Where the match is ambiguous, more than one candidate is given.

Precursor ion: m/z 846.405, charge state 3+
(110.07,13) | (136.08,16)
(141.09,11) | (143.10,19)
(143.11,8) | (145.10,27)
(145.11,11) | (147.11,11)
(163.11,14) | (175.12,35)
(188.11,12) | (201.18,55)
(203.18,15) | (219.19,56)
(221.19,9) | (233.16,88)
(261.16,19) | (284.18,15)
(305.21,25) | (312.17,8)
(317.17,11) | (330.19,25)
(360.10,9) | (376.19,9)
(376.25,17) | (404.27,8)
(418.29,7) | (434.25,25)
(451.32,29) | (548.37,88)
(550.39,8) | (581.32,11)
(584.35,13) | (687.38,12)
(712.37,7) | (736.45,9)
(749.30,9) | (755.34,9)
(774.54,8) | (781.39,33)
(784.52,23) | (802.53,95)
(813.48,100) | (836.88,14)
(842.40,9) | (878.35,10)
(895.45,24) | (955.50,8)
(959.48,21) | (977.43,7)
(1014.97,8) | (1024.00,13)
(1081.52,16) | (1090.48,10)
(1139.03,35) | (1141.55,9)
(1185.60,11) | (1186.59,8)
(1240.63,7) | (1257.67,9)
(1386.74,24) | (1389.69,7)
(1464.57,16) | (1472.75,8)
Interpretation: FLDDEQVEGYRPC(cam)DPSIVLER
How sure: 0.90
Competing matches: none close
Calculated mass: 2536.1904 Da | Explained intensity: 33% | Cleavages seen: 9 of 20 | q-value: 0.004 | Protein: Spectrin beta chain (C7M84_024728, A0A423U089) | Species: Penaeus vannamei
Peaks accounted for: [(175.12, "y1"), (813.48, "y7"), (1185.60, "y10"), (781.39, "y13²⁺"), (895.45, "y15²⁺"), (959.48, "y16²⁺"), (1024.00, "y17²⁺"), (1081.52, "y18²⁺"), (1139.03, "y19²⁺"), (261.16, "b2"), (376.19, "b3"), (233.16, "a2"), (360.10, "DDE internal"), (136.08, "Y immonium")]

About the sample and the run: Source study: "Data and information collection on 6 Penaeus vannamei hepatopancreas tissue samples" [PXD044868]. Sample: Penaeus vannamei. Recorded for this sample: material: hepatopancreas; treatment: white spot syndrome virus infection; time: 12 h post infection. Proteins were digested with trypsin. Instrument | Q Exactive HF.